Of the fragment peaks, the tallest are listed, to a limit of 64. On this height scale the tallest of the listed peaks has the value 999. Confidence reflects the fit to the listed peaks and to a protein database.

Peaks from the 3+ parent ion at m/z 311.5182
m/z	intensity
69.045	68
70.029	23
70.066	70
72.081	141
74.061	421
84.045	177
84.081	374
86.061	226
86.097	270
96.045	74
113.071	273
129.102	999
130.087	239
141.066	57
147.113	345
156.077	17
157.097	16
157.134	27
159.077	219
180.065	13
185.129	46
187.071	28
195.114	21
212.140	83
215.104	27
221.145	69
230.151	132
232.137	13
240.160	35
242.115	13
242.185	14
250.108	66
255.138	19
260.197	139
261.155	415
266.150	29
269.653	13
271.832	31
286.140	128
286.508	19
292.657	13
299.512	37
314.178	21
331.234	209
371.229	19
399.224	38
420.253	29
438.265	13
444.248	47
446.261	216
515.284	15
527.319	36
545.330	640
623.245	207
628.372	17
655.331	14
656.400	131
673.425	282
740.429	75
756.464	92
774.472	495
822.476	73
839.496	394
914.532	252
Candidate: GTTKVDALK (99%)
Theoretical neutral mass: 931.5338 Da; Error: -1.2 ppm; Bond coverage: 8 of 8; Source protein: Mitochondrial inner membrane protein Mpv17 (MPV17, P39210); Species: Homo sapiens
Peak identities:
69.045	68	unknown
70.029	23	unknown
70.066	70	unknown
72.081	141	imm V
74.061	421	y_1++
84.045	177	unknown
84.081	374	imm K-NH3
86.061	226	unknown
86.097	270	imm L/I
96.045	74	unknown
113.071	273	unknown
129.102	999	y_1-H2O
130.087	239	y_1-NH3
141.066	57	b_2-H2O
147.113	345	y_1
156.077	17	unknown
157.097	16	unknown
157.134	27	internal-AL-CO
159.077	219	b_2
180.065	13	unknown
185.129	46	internal-AL
187.071	28	internal-DA
195.114	21	unknown
212.140	83	internal-TK-H2O
215.104	27	internal-VD
221.145	69	unknown
230.151	132	internal-TK
232.137	13	unknown
240.160	35	unknown
242.115	13	b_3-H2O
242.185	14	y_2-H2O
250.108	66	unknown
255.138	19	unknown
260.197	139	y_2
261.155	415	unknown
266.150	29	unknown
269.653	13	unknown
271.832	31	unknown
286.140	128	internal-VDA
286.508	19	unknown
292.657	13	b_6-H2O++
299.512	37	unknown
314.178	21	unknown
331.234	209	y_3
371.229	19	unknown
399.224	38	internal-VDAL
420.253	29	unknown
438.265	13	y_8++
444.248	47	internal-TKVD
446.261	216	y_4
515.284	15	unknown
527.319	36	y_5-H2O
545.330	640	y_5
623.245	207	unknown
628.372	17	unknown
655.331	14	unknown
656.400	131	y_6-NH3
673.425	282	y_6
740.429	75	unknown
756.464	92	y_7-H2O
774.472	495	y_7
822.476	73	unknown
839.496	394	unknown
914.532	252	unknown

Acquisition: Sample source (organism): Homo sapiens. The sample: extract: MHC class I immunoprecipitated peptides. The peptides were measured without protease digestion. Acquisition was done on orbitrap.